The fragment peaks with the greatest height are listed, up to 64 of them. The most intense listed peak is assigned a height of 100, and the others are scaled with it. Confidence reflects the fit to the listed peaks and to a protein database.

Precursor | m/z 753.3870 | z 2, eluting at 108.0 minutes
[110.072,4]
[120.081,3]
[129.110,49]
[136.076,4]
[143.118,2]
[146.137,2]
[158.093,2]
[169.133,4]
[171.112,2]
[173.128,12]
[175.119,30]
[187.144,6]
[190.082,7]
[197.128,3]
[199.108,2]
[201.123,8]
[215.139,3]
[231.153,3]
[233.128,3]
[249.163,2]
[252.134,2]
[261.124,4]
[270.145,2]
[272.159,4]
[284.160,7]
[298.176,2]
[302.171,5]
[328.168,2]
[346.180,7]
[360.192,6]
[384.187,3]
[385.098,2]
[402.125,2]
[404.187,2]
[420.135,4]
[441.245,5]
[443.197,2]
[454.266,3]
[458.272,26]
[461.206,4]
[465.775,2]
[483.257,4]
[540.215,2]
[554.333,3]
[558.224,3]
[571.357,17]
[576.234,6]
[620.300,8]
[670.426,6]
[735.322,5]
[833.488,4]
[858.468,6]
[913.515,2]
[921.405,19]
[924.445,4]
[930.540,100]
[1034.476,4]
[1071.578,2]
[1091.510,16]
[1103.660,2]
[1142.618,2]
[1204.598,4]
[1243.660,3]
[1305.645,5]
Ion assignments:
- y1, 175.119
- y8, 921.405
- y10, 1091.510
- a2, 173.128
- y6, 620.300
- b2, 201.123
- b3-18, 284.160
- y7, 735.322
- y12, 1305.645
- b3, 302.171
- y8^2+, 461.206
- int. TLG, 272.159
- y11, 1204.598
- b5-18, 454.266
- y1-17, 158.093
Possible peptides: {"TVTLGIWDTAGSER": 0.99}
PTMs: none | Formula: C65H104N18O23 | Monoisotopic mass: 1504.7522 Da | Precursor mass error: +4.8 ppm | Matched intensity: 28% | Bond coverage: 7 of 13 | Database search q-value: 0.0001 | Protein: Ras-related protein Rab-24 (RAB24, Q969Q5) | Protein positions: 56-69 | Protein's organism: Homo sapiens | Residues whose order the peaks leave open: T1-V2, G5-I6, T9-E13

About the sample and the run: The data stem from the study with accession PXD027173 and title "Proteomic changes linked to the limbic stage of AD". Taxonomy: Homo sapiens. Experimental condition: material: brain tissue, entorhinal cortex; clinical group: Alzheimer's disease (Braak stage III-IV); extract: NAS-d3 chemical acetylation, unenriched peptides (global proteome and acetylome). Protease for the digest: trypsin. Tandem mass spectra were obtained on Q Exactive HF by means of HCD fragmentation.